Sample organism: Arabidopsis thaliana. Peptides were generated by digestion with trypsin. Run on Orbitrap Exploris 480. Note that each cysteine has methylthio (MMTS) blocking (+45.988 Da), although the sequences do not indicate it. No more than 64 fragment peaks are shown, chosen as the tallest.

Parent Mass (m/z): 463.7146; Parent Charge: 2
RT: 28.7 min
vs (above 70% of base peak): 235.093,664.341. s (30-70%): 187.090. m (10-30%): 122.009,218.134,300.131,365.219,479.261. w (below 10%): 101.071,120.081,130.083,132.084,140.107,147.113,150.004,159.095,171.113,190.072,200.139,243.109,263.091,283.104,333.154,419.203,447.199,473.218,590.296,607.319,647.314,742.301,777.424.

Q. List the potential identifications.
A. CLGQNFAK
Conf.: near certain, 99%

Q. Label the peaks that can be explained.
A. 147.113 y1, 365.219 y3, 479.261 y4, 607.319 y5, 664.341 y6, 777.424 y7, 263.091 b2, 200.139 y2-18, 590.296 y5-17, 647.314 y6-17, 122.009 a1, 235.093 a2, 171.113 LG internal, 243.109 QN internal, 300.131 GQN internal, 333.154 NFA internal, 447.199 GQNF internal, 101.071 immonium Q, 120.081 immonium F

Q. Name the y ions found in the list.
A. y1, y3, y4, y5, y6 and y7.

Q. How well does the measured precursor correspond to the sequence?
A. Taking 463.7148 as the calculated m/z, the error equals -0.4 ppm.

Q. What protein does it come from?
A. Proline--tRNA ligase, cytoplasmic (At3g62120, Q9M1R2), residues 276 to 283; the same sequence is also encoded elsewhere (other genes: 3).

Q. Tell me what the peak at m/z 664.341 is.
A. The peak at m/z 664.341 comes from y6, that is, the last 6 residues (GQNFAK), charge 1+.